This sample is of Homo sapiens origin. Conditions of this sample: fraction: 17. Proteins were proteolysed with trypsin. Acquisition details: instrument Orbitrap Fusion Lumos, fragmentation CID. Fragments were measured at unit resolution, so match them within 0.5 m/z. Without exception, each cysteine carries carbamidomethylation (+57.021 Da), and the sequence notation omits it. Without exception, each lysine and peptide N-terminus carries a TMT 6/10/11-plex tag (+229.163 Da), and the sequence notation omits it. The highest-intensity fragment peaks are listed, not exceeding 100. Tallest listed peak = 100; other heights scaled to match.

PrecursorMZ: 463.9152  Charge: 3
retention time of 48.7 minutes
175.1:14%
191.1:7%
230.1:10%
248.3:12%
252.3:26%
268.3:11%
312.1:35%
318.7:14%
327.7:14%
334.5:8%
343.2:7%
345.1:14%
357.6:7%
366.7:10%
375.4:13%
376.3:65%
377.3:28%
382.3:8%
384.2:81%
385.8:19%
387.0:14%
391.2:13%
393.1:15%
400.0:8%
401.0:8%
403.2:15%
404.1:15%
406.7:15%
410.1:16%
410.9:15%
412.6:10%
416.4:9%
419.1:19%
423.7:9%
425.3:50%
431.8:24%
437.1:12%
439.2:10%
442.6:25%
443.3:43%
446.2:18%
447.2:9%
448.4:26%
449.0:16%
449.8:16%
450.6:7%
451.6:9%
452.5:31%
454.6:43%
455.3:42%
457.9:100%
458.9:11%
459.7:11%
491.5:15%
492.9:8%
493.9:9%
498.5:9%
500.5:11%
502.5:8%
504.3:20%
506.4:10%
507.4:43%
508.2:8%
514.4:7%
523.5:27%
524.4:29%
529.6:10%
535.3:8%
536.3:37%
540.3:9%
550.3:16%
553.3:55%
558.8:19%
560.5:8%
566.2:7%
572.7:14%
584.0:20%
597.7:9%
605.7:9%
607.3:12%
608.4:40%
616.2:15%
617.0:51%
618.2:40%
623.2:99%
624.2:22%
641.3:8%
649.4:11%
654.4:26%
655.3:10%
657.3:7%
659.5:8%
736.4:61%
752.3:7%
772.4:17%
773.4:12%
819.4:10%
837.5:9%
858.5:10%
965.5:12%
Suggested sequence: DYDITQLHR (99%)
Molecular formula: C58[13C]4H97N16[15N]O19
Theoretical neutral mass: 1388.7251 Da
Precursor mass error: -1.0 ppm
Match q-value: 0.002
Neutral mass: 1388.724 Da
Termini: one end was not made by the enzyme
Order not fixed by the main ion series: Y2-D3
Fragment ions: 175.1 is y1, 312.1 is y2, 425.3 is y3, 553.3 is y4, 654.4 is y5, 327.7 is y5²⁺, 384.2 is y6²⁺, 523.5 is y8²⁺, 623.2 is b3, 736.4 is b4, 837.5 is b5, 965.5 is b6, 608.4 is b8²⁺, 514.4 is y8-H2O²⁺, 819.4 is b5-H2O, 457.9 is prec-H2O³⁺, 624.2 is b3+i, 655.3 is y5+i